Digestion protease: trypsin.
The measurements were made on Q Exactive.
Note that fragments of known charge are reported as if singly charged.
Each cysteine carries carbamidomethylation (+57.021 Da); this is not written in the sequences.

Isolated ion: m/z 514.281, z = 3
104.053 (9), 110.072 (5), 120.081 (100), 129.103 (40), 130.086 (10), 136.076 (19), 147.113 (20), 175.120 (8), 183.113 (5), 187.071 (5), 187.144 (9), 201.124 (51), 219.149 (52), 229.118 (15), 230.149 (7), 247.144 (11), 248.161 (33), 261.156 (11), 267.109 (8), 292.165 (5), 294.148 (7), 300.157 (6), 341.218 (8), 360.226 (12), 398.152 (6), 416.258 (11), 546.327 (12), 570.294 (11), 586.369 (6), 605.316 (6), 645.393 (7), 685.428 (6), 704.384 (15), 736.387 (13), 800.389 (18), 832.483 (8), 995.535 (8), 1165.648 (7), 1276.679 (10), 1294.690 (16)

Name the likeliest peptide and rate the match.
FVEGLYKVELDTK - 0.99

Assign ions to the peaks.
- 120.081: imm F
- 219.149: a(2)
- 201.124: internal-VE-CO
- 129.103: y(1)-H2O
- 248.161: y(2)
- 147.113: y(1)
- 136.076: imm Y
- 1294.690: y(11)
- 229.118: internal-VE
- 704.384: y(6)
- 247.144: b(2)
- 1276.679: y(11)-H2O
- 130.086: y(1)-NH3
- 832.483: y(7)
- 995.535: y(8)
- 1165.648: y(10)
- 230.149: y(2)-H2O
- 605.316: y(5)
- 300.157: internal-EGL
- 292.165: internal-YK
- 187.071: internal-EG

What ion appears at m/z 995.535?
The peak at m/z 995.535 is the ion y(8), which here means the last 8 residues (YKVELDTK), charge 1+.